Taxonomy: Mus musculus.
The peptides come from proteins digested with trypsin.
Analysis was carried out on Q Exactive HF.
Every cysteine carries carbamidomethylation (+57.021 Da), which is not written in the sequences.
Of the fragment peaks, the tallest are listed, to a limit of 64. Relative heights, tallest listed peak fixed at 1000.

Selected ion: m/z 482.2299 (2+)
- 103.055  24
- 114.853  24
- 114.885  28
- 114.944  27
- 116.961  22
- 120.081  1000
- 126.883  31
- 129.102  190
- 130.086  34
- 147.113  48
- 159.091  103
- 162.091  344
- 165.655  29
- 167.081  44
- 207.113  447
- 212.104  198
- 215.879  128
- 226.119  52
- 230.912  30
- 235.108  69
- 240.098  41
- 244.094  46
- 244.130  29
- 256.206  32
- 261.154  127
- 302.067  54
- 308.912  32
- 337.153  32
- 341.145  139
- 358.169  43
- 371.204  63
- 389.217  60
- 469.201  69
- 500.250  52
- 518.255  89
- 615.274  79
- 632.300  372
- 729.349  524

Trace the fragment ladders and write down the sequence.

The precursor, m/z 482.2299 with charge state 2+, has neutral mass 962.445 Da.

Here is the y series, read from the C-terminus and starting from water plus a proton (19.018):
y1 147.113: +128.095 = K
y2 261.154: +114.041 = N
y3 389.217: +128.063 = Q
y4 518.255: +129.038 = E
y5 632.300: +114.045 = N
y6 729.349: +97.049 = P
Last y ion to whole peptide (MH+): 234.10 = possibly A + Y, or F + S, or H + P

Together the steps give (234.10 Da)PNEQNK, with each open stretch written as its mass.

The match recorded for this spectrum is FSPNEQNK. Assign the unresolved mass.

FS accounts for the 234.10 gap (calc. 234.100).
The peptide's calculated mass is 962.446 Da.

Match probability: 0.99
Matched peaks:
* 120.08 = F immonium
* 729.35 = y6
* 207.11 = a2
* 632.30 = y5
* 212.10 = PN internal
* 129.10 = y1-H2O
* 341.15 = PNE internal
* 261.15 = y2
* 518.26 = y4
* 615.27 = y5-NH3
* 469.20 = PNEQ internal
* 235.11 = b2
* 371.20 = y3-H2O
* 389.22 = y3
* 500.25 = y4-H2O
* 147.11 = y1
* 244.09 = NE internal
* 130.09 = y1-NH3
* 244.13 = y2-NH3